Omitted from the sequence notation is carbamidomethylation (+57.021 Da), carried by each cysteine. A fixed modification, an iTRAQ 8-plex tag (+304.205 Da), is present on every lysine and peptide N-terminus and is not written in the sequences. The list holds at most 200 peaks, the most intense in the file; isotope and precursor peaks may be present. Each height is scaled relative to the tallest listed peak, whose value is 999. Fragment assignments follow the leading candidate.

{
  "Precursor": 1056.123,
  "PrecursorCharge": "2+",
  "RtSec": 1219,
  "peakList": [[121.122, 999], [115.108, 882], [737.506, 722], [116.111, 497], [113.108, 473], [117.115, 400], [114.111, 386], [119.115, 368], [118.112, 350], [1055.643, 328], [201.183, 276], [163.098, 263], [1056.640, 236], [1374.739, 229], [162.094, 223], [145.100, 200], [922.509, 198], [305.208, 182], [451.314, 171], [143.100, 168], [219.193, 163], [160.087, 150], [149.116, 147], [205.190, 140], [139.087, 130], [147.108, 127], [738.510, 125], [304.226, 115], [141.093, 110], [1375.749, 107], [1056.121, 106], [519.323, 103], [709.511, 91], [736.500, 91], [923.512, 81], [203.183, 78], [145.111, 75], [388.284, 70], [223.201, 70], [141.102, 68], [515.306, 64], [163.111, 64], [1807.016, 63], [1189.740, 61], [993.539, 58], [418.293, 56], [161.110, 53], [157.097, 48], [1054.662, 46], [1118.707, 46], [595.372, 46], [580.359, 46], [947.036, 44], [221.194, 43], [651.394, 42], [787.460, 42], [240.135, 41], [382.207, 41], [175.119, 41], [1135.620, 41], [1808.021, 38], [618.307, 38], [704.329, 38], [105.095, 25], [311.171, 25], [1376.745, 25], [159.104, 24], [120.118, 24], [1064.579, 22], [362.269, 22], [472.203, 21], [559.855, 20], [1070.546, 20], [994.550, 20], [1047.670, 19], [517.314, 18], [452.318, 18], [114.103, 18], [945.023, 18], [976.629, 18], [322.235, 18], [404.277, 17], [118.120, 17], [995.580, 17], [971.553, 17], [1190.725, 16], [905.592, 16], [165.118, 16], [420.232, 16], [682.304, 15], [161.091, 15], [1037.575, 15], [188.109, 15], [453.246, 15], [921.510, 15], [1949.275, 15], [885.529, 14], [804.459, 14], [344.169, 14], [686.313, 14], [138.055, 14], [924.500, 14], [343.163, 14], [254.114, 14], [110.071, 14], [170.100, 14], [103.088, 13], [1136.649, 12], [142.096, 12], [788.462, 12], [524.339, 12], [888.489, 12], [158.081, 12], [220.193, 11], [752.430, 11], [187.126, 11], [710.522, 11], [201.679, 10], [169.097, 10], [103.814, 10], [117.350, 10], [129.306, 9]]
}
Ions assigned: 451.31 = y1, 580.36 = y2, 651.39 = y3, 752.43 = y4, 922.51 = y6, 993.54 = y7, 1064.58 = y8, 1135.62 = y9, 1374.74 = y12, 737.51 = b1, 905.59 = b3, 976.63 = b4, 1047.67 = b5, 1118.71 = b6, 559.86 = b6(2+), 1189.74 = b7, 595.37 = b7(2+), 453.25 = y6-NH3(2+), 709.51 = a1, 1056.12 = p(2+), 311.17 = internal PAAA, 382.21 = internal PAAAA, 472.20 = internal P[Oxidation]GTAE, 305.21 = whole tag, 113.11 = reporter ion, 114.10 = reporter ion, 114.11 = reporter ion, 115.11 = reporter ion, 116.11 = reporter ion, 117.12 = reporter ion, 118.11 = reporter ion, 118.12 = reporter ion, 119.12 = reporter ion, 120.12 = reporter ion, 121.12 = reporter ion, 452.32 = y1 M+1, 738.51 = b1 M+1, 923.51 = y6 M+1, 994.55 = y7 M+1, 1375.75 = y12 M+1, 1376.75 = y12 M+2
Proposed sequence: KPAAAAAP[Oxidation]GTAEK, 75%
Observed mass: 2110.231 Da

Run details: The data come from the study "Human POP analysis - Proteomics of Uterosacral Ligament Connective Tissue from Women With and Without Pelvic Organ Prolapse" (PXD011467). Organism(s): Homo sapiens. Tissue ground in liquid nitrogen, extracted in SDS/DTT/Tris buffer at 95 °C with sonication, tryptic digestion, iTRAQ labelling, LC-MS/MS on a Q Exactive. Experimental condition: material: uterosacral ligament connective tissue. Proteolysis: trypsin. The instrument was Q Exactive.